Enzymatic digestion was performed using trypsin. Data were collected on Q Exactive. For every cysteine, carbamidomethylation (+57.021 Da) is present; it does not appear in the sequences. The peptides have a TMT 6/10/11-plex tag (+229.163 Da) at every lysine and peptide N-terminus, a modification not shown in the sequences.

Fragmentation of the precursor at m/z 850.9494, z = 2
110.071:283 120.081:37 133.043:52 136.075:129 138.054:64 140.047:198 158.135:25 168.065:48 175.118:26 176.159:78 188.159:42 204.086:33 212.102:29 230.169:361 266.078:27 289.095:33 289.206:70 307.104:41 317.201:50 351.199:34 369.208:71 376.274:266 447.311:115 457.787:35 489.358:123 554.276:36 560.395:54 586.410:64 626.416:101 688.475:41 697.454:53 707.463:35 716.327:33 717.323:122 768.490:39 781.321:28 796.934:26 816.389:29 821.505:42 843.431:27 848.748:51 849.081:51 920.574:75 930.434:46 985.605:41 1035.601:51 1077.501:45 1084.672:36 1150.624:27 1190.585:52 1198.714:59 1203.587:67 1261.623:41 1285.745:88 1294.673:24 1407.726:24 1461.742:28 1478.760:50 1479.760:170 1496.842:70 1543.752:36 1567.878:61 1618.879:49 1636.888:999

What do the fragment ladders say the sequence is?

The precursor, m/z 850.9494 with charge state 2+, has neutral mass 1699.884 Da.

Starting from water plus a proton (19.018), the y series reads from the C-terminus:
y1 376.274: +357.256 = K(+229.16)
y2 447.311: +71.037 = A
y3 560.395: +113.084 = L/I
y4 707.463: +147.068 = F
y5 821.505: +114.042 = N
y6 920.574: +99.069 = V
y7 1035.601: +115.027 = D
y8 1150.624: +115.023 = D
From the last y ion up to MH+: 550.27 = a stretch that the mass alone does not identify

b series | from N-terminus | start H+ (1.007):
b1 317.201: +316.194 = S with the terminal +229.16
b 781.321: +464.120 = a stretch that the mass alone does not identify

From b 317.201, y 1150.624 and the neutral mass: 234.07 = a gap, perhaps M(+15.99) + S

The steps fix S<234.07>DDVNFLAK, where a mass stands for residues that they leave open. L = Leu or Ile.

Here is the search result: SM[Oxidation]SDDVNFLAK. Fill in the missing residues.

Gap 234.07 -> M[Oxidation]S (234.067)
Total: 1699.886 Da calculated, 1699.884 Da from the precursor.

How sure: 99%
Ion assignments: 120.081 F immonium; 230.169 tag ion; 289.206 a1; 317.201 b1; 376.274 y1; 447.311 y2; 560.395 y3; 707.463 y4; 717.323 b5-CH4SO; 781.321 b5; 816.389 b6-CH4SO; 821.505 y5; 920.574 y6; 930.434 b7-CH4SO; 1035.601 y7; 1077.501 b8-CH4SO; 1150.624 y8; 1190.585 b9-CH4SO; 1261.623 b10-CH4SO